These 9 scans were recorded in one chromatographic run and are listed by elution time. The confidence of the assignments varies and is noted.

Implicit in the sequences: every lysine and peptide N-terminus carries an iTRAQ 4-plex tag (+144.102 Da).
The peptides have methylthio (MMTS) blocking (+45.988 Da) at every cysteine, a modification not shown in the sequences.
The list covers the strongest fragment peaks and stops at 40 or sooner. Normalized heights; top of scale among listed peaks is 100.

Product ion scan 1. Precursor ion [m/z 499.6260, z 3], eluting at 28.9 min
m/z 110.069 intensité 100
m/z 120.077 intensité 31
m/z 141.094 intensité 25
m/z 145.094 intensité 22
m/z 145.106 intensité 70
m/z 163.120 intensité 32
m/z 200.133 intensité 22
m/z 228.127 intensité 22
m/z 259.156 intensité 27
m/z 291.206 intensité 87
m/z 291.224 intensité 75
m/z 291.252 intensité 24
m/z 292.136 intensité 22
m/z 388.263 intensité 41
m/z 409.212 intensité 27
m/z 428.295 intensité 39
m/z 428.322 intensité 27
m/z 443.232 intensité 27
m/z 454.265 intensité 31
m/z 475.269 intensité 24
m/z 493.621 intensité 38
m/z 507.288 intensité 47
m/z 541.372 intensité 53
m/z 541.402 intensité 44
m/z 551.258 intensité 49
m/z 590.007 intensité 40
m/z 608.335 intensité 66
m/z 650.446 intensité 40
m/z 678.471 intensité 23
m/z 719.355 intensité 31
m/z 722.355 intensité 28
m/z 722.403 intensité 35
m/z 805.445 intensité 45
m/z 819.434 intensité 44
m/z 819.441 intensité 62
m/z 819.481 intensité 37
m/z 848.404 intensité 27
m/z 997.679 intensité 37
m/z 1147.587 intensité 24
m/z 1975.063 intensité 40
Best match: LLGLHPNTSEK
ID confidence: fair, 75%
Next best: something else [speculative, 25%]
Neutral mass: 1495.856 Da
Peak assignments: 507.29: y3, 608.34: y4, 819.43: y6, 428.30: b3, 541.37: b4, 493.62: precursor-H2O 3+, 110.07: imm. H

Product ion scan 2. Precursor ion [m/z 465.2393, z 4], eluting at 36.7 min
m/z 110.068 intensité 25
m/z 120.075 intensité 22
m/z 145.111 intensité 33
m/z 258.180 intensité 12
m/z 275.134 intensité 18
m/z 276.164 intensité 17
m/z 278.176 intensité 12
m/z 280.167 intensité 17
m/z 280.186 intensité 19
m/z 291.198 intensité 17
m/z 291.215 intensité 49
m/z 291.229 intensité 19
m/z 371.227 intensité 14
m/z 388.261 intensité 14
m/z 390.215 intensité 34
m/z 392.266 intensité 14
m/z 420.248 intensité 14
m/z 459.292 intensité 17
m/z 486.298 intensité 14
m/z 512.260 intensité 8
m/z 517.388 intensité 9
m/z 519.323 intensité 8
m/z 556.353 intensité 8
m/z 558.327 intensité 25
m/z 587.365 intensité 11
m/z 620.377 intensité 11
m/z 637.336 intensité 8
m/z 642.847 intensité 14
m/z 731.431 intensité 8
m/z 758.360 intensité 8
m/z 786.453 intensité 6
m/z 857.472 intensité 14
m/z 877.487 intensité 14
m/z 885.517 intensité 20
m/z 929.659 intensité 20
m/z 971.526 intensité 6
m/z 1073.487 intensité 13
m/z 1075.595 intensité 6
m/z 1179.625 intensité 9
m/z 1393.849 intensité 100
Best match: no confident match
Neutral mass: 1856.928 Da

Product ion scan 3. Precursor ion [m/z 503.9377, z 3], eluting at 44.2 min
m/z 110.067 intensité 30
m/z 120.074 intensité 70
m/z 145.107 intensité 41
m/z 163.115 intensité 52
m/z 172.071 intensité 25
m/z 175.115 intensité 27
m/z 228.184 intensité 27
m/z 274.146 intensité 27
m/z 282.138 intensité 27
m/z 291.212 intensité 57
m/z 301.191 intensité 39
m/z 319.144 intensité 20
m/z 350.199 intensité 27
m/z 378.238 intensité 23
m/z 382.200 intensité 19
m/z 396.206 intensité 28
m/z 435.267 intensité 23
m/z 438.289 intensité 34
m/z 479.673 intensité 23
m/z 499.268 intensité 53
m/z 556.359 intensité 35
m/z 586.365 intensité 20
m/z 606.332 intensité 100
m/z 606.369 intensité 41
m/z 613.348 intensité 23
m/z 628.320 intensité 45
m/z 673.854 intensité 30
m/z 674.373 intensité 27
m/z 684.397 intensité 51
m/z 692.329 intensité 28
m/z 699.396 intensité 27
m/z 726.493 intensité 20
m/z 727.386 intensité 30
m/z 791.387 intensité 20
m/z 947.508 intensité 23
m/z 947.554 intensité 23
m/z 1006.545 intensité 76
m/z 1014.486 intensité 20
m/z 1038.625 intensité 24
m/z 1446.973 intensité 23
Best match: RM[Oxidation]DEVIGNFLR
ID confidence: tentative, 45%
Next best: something else [tentative, 55%]
Neutral mass: 1508.791 Da
Peak assignments: 175.12: y1, 435.27: y3, 606.33: y5, 947.51: y8, 282.14: b3 2+, 692.33: b4, 791.39: b5, 499.27: b3-CH4SO, 727.39: b5-CH4SO, 145.11: whole tag

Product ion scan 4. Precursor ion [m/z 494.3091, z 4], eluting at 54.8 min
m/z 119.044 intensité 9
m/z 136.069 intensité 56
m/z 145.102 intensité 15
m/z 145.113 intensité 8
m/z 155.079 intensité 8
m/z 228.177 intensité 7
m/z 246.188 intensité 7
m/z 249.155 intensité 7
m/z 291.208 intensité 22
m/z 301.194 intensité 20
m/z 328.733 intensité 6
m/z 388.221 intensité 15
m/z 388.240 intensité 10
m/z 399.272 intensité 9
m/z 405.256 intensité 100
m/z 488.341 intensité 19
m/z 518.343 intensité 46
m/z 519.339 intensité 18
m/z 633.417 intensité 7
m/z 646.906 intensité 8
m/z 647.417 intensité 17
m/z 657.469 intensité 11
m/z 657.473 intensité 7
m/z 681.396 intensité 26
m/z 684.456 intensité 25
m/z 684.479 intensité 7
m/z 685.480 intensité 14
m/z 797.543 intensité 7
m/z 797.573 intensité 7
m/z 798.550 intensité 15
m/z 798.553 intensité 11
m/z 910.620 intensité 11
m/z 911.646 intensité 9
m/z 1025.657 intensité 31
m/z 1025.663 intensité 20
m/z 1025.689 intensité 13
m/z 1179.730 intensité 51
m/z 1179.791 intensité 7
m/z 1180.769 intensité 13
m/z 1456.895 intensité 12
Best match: AKPVIIDPGLYLNK as its M+1 isotope
ID confidence: good, 90%
Next best: none
Neutral mass: 1973.207 Da (M+1 peak); Stretches of unproven order: A1-K2, P3-V4, P8-G9
Peak assignments: 291.21: y1, 405.26: y2, 518.34: y3, 681.40: y4, 488.34: b2, 684.46: b4, 797.54: b5, 399.27: b5 2+, 910.62: b6, 1025.66: b7, 1179.73: b9, 646.91: b10 2+, 388.22: y2-NH3, 155.08: int. PG, 798.55: b5 isotope, 798.55: b5 isotope

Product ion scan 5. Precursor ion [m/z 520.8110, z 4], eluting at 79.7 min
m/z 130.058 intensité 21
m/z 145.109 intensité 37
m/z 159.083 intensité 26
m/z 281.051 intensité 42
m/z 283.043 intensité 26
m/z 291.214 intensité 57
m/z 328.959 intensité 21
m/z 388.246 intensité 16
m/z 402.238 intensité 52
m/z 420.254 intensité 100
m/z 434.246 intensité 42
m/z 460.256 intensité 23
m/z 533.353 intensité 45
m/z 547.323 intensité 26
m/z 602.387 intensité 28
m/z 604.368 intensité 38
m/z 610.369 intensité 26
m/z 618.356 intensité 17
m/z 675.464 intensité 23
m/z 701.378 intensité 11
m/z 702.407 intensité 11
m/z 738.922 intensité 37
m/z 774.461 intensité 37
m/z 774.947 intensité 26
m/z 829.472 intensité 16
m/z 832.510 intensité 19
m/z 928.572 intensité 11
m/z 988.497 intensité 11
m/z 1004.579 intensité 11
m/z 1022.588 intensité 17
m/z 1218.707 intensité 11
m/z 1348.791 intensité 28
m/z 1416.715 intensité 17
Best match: AFALATIKDWAALEK
ID confidence: good, 90%
Next best: none
Error: +2.6 ppm; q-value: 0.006; Neutral mass: 2079.215 Da; Stretches of unproven order: A1-A3, A5-I7, K8-D9, W10-A11, A12-L13
Peak assignments: 291.21: y1, 420.25: y2, 604.37: y4, 434.25: b3, 547.32: b4, 832.51: b7, 610.37: b9 2+, 738.92: b11 2+, 402.24: y2-H2O, 145.11: whole tag

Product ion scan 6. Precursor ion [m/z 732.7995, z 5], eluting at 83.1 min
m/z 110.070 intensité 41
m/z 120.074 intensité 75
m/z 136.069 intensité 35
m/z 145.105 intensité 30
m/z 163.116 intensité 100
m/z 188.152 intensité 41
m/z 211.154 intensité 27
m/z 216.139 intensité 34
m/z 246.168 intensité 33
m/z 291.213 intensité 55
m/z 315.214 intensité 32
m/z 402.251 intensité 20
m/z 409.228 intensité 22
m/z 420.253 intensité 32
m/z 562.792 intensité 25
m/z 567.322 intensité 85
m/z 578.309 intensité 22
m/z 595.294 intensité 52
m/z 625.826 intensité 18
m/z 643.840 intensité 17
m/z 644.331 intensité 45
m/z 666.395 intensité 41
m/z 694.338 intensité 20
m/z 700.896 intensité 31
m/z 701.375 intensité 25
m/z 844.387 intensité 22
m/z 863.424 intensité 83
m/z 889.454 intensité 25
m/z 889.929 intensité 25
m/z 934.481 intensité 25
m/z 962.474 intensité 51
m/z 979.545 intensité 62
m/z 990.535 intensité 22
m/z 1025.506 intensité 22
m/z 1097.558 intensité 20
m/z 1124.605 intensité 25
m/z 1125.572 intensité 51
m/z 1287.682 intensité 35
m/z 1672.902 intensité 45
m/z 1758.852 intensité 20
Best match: unassigned
Neutral mass: 3658.961 Da

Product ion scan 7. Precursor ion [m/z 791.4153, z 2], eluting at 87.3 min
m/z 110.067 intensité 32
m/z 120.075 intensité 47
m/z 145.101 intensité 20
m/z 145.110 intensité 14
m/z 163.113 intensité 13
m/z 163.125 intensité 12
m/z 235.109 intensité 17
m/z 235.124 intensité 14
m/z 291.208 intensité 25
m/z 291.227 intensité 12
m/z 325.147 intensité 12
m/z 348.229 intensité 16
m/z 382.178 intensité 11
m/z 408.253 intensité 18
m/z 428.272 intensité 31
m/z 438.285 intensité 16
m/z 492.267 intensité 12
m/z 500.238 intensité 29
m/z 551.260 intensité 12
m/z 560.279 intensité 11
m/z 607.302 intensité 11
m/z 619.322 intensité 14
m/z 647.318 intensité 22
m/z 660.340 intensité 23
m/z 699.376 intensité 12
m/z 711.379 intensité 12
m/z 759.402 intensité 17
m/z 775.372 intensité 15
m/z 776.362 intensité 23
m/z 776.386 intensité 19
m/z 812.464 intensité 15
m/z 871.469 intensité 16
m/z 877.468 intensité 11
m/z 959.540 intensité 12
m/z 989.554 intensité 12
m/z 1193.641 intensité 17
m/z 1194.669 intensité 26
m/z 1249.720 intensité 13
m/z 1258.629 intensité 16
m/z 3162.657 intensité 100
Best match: unidentified
Neutral mass: 1580.816 Da

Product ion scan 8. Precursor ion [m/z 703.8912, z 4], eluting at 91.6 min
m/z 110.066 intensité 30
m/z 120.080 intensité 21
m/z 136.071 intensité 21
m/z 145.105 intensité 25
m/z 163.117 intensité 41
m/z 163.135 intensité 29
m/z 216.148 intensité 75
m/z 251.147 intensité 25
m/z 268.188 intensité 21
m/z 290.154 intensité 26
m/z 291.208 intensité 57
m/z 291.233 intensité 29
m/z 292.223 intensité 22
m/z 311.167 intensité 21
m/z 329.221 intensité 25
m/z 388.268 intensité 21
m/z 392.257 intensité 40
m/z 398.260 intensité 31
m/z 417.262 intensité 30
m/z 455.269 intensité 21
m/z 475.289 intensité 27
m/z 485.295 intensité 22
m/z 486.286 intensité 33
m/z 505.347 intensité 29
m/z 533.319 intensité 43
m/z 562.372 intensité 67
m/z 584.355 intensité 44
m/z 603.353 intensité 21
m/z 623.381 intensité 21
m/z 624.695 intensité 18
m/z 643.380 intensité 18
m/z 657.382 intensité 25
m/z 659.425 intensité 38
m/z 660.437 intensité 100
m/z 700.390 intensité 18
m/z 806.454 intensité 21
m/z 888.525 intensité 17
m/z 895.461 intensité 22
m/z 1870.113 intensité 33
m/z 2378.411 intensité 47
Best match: no confident match
Neutral mass: 2811.536 Da

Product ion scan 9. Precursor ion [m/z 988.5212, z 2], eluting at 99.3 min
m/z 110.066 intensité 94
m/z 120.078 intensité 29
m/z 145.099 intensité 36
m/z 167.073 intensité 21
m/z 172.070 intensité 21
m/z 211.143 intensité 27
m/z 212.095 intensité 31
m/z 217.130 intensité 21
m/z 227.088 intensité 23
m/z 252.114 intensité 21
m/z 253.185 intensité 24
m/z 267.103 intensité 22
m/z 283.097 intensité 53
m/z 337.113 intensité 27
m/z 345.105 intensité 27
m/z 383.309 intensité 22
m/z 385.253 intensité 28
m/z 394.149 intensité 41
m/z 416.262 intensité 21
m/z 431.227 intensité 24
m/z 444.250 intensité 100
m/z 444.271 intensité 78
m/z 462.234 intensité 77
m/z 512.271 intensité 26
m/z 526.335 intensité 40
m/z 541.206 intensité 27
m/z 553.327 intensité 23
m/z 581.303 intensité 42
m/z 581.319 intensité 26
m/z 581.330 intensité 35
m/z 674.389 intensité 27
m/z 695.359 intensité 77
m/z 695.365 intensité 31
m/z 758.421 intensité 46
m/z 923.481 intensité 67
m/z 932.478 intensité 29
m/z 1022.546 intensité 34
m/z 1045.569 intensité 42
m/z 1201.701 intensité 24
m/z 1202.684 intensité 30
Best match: unidentified
Neutral mass: 1975.028 Da

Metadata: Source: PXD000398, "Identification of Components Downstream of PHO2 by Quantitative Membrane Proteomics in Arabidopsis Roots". Derived from Arabidopsis thaliana. Sample conditions: material: root; fraction: SCX fraction 48. Protease: trypsin. The experiment used TripleTOF 5600 as its mass spectrometer.